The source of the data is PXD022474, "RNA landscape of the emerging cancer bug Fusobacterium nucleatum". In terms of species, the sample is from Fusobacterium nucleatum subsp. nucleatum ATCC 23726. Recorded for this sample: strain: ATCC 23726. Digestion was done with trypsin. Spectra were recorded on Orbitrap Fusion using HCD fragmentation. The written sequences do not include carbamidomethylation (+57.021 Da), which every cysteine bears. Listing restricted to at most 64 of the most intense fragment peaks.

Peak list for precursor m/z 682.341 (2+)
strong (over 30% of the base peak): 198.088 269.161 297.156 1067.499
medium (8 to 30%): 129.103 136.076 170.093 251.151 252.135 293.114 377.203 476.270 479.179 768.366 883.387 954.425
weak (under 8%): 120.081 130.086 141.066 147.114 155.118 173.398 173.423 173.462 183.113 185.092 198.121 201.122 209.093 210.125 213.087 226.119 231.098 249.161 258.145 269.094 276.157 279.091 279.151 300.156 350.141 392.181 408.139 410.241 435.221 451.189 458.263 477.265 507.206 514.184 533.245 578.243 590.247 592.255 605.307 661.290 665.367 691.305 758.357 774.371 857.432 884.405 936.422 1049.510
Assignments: 129.103 y1-18, 130.086 y1-17, 136.076 Y immonium, 141.066 b1, 147.114 y1, 170.093 a2, 183.113 internal VT-18, 198.088 b2, 201.122 internal VT, 213.087 internal TE-18, 231.098 internal TE, 258.145 y2-18, 269.161 a3, 276.157 y2, 293.114 internal YE, 297.156 b3, 300.156 internal IAD, 377.203 y3, 392.181 internal YEV, 408.139 internal DYE, 410.241 b4, 458.263 y4-18, 476.270 y4, 479.179 internal ADYE, 507.206 internal DYEV, 605.307 y5, 768.366 y6, 883.387 y7, 936.422 y8-18, 954.425 y8, 1049.510 y9-18
Peptide: (+26)-NGVIADYEVTEK
Conf.: high
Calculated monoisotopic mass: 1362.6667 Da | Share of listed intensity explained: 74% | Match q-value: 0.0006 | Source protein: Cell shape-determining protein MreB (ppx, D5RDX3) | Protein positions: 83-94 | Order not shown by the fragments: none